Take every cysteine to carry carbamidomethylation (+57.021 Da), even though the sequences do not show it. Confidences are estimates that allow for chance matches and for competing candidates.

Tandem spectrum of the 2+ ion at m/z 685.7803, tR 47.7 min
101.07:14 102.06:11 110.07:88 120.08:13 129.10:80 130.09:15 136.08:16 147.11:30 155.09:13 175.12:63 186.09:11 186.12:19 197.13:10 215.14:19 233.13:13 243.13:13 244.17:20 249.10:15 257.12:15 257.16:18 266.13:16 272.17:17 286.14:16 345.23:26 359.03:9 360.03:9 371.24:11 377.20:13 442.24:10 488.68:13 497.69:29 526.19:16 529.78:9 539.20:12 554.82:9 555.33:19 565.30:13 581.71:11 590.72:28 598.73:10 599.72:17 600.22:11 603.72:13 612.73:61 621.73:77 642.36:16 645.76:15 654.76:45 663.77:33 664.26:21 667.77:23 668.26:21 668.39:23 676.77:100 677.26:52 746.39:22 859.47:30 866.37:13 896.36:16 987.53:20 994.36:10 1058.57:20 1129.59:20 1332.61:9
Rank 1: none found
Neutral mass: 1369.546 Da

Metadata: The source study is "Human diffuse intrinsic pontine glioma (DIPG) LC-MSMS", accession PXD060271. organism=Homo sapiens. Enzyme: trypsin. Instrument and fragmentation method: Q Exactive HF, HCD.